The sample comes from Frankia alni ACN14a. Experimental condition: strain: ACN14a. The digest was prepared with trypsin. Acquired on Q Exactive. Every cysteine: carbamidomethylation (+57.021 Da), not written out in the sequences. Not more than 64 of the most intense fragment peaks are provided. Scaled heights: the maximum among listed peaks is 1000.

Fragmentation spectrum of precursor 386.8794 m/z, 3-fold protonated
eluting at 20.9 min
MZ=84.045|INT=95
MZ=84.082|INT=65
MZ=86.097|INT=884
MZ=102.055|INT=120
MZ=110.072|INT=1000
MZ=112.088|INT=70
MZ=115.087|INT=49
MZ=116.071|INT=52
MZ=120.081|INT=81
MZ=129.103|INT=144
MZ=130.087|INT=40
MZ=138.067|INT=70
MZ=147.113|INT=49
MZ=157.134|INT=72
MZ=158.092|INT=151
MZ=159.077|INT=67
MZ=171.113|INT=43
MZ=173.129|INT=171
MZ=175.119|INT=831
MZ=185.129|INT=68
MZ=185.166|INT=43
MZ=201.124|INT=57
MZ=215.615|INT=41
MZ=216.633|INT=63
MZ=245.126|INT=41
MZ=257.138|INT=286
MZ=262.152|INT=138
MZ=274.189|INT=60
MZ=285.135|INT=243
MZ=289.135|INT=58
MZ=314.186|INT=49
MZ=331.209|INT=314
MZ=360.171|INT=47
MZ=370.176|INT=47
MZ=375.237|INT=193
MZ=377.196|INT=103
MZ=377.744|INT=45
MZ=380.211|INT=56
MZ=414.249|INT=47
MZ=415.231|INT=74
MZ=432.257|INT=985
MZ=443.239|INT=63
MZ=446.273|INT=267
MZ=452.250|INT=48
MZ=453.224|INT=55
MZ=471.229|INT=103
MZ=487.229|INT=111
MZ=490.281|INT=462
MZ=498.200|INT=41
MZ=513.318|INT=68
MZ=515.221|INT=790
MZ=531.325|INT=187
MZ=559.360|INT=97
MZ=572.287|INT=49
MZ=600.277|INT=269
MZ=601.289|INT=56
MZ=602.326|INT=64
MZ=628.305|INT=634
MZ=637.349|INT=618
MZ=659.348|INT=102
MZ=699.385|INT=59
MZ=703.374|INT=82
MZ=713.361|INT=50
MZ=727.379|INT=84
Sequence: NRDELVTGVR
Chance of being right: 99%
Formula: C47H83N17O17
Monoisotopic mass: 1157.6153 Da
Precursor mass error: +0.9 ppm
Intensity explained: 52%
Precursor neutral mass: 1157.616 Da
Stretches of unproven order: N1-E4
Peak annotations: y1 (175.119) | y2 (274.189) | y3 (331.209) | y4 (432.257) | y4++ (216.633) | y5 (531.325) | b4 (515.221) | b5 (628.305) | b6 (727.379) | y1-NH3 (158.092) | y3-NH3 (314.186) | y4-H2O (414.249) | y4-NH3 (415.231) | y5-H2O (513.318) | b4-NH3 (498.200) | a4 (487.229) | int(TG) (159.077) | int(VT-CO) (173.129) | int(VT) (201.124) | imm. E-H2O (84.045) | imm. L/I (86.097) | imm. E (102.055) | imm. R-NH3 (112.088)
Likely also present: ERNAELALSR (3+), giving y2 (262.152) | y3 (375.237) | y4 (446.273) | b4 (471.229) | y5 (559.360) | b5 (600.277) | b6 (713.361)